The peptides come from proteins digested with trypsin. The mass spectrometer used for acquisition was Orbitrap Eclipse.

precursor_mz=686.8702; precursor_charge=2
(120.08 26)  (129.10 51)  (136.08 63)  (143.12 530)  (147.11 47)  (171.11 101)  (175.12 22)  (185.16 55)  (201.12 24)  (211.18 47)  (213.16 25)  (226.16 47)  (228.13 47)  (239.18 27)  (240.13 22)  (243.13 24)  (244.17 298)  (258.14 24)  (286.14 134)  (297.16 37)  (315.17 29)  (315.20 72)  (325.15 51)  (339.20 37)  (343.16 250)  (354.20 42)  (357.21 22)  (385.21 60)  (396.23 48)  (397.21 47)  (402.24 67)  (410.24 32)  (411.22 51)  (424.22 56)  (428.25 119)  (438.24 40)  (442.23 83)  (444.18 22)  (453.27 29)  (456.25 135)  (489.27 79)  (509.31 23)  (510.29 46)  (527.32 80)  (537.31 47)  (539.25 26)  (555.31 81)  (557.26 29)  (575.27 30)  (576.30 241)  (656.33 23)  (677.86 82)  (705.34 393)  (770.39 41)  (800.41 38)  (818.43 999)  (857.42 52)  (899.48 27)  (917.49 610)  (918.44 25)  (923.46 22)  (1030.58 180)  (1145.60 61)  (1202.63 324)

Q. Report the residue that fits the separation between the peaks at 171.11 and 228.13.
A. Observed difference: 57.02. Matching residue: glycine (G). Residue mass: 57.02.

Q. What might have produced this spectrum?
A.
#1 GIGDLVLESSSAPK [99%]

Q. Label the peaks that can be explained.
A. {"129.10": "y1-H2O", "143.12": "a2", "147.11": "y1", "171.11": "b2", "185.16": "int(LV-CO)", "213.16": "int(LV)", "226.16": "y2-H2O", "228.13": "b3", "243.13": "int(LE)", "244.17": "y2", "286.14": "int(IGD)", "315.17": "a4", "315.20": "y3", "325.15": "b4-H2O", "343.16": "b4", "385.21": "y4-NH3", "402.24": "y4", "428.25": "a5", "438.24": "b5-H2O", "456.25": "b5", "489.27": "y5", "527.32": "a6", "537.31": "b6-H2O", "555.31": "b6", "576.30": "y6", "677.86": "prec-H2O++", "705.34": "y7", "800.41": "y8-H2O", "818.43": "y8", "899.48": "y9-H2O", "917.49": "y9", "1030.58": "y10", "1145.60": "y11", "1202.63": "y12"}

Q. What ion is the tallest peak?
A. The ion y8 gives the peak at m/z 818.43; it corresponds to the last 8 residues (LESSSAPK), charge 1+.

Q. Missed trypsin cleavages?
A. Zero missed sites.

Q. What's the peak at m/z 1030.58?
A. At m/z 1030.58 the ion is y10, which denotes the last 10 residues (LVLESSSAPK), charge 1+.

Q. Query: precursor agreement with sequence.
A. Computed m/z 686.8696, giving +0.9 ppm error.